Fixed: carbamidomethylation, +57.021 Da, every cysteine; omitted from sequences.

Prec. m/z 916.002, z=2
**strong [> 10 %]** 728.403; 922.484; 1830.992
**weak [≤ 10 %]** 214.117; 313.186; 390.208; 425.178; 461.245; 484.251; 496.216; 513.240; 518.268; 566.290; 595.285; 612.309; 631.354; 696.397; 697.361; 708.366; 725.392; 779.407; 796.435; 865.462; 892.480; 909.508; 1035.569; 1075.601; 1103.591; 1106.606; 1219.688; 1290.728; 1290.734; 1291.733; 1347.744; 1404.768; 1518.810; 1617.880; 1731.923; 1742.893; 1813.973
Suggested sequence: VNVNGGAIAIGHPIGASGAR [high]
Molecular formula: C78H131N27O24
Calculated monoisotopic mass: 1829.9860 Da
Share of listed intensity explained: 92%
Precursor neutral mass: 1829.989 Da
Order not shown by the fragments: S17-R20
Identified fragments: 214.117: b2+, 313.186: b3+, 390.208: y4+, 461.245: y5+, 484.251: b5+, 518.268: y6+, 595.285: b7-NH3+, 612.309: b7+, 631.354: y7+, 708.366: b8-NH3+, 725.392: b8+, 728.403: y8+, 779.407: b9-NH3+, 796.435: b9+, 865.462: y9+, 892.480: b10-NH3+, 909.508: b10+, 922.484: y10+, 1035.569: y11+, 1075.601: a12+, 1103.591: b12+, 1106.606: y12+, 1219.688: y13+, 1290.728: y14+, 1291.733: y14+ M+1, 1347.744: y15+, 1404.768: y16+, 1518.810: y17+, 1617.880: y18+, 1731.923: y19+, 1830.992: prec+

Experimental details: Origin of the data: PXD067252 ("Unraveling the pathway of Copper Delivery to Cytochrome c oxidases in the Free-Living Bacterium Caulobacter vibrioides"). Organism: Caulobacter vibrioides NA1000. Sample conditions: strain: NA1000; material: whole cells. Cleaved with trypsin. The instrument was timsTOF Pro.